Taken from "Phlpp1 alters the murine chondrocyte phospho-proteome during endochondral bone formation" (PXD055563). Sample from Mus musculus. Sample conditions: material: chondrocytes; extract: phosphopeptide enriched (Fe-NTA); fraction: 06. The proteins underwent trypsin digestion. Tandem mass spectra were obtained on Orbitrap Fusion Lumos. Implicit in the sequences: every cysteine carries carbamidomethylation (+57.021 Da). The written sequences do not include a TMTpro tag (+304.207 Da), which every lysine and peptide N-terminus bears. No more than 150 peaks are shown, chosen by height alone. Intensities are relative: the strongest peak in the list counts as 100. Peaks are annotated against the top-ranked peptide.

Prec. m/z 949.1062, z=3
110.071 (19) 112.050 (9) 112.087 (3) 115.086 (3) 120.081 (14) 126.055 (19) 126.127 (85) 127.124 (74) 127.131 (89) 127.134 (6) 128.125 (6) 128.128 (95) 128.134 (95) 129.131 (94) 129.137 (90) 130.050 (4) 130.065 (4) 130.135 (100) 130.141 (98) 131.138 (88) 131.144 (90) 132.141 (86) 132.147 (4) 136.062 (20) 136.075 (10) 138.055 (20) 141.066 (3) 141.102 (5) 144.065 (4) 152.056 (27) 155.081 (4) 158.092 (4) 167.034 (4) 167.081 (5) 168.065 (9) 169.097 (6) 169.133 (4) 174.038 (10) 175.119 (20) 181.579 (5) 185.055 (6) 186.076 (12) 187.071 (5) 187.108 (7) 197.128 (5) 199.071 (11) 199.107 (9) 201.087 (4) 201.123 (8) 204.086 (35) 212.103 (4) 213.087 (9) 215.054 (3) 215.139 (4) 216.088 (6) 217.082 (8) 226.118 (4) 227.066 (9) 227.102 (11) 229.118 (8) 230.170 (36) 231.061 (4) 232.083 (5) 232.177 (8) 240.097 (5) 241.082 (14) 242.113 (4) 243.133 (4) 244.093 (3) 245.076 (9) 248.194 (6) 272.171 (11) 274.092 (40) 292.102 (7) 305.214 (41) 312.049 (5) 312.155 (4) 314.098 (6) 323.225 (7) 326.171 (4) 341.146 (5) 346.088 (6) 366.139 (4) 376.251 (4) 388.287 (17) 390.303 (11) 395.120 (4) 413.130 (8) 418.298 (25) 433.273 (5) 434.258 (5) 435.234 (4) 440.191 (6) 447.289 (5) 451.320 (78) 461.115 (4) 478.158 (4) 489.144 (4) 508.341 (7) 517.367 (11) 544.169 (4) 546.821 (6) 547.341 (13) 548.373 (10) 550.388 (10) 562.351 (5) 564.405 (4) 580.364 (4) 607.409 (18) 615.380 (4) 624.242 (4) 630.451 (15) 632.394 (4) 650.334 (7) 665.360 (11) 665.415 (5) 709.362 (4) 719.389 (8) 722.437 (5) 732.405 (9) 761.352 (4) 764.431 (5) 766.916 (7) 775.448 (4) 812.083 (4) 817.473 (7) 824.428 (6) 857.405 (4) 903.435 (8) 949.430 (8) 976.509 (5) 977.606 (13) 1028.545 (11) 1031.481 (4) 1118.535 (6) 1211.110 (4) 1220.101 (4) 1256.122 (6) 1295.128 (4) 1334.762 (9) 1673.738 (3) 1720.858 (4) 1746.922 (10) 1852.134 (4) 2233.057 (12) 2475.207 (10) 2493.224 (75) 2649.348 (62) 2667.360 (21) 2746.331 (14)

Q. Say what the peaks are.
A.
- y(1) +K, 451.320
- y(2) +V, 550.388
- y(3) +G, 607.409
- y(4) +D, 722.437
- y(6) +RV, 977.606
- y(7) 2+ +D, 546.821
- y(9) +LE, 1334.762
- y(10) 2+ +E, 732.405
- b(1) +L, 418.298
- b(2) +E, 547.341
- b(4) +GD, 719.389
- y(11)-H3PO4 2+, 766.916
- y(12)-H3PO4 2+, 824.428
- y(13)-H3PO4, 1746.922
- b(6)-H3PO4, 903.435
- a(1), 390.303
- immonium R-NH3, 112.087
- whole tag, 305.214
- tag reporter, 126.127
- tag reporter, 127.124
- tag reporter, 127.131
- tag reporter, 127.134
- tag reporter, 128.125
- tag reporter, 128.128
- tag reporter, 128.134
- tag reporter, 129.131
- tag reporter, 129.137
- tag reporter, 130.135
- tag reporter, 130.141
- tag reporter, 131.138
- tag reporter, 131.144
- tag reporter, 132.141
- tag reporter, 132.147

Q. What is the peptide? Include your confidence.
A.
1. LEGDS[+79.9663]DVDS[+79.9663]ELEDRVDGVK [99%]

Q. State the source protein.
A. Unconventional myosin-XVIIIa (Myo18a, Q9JMH9), residues 1962 to 1980.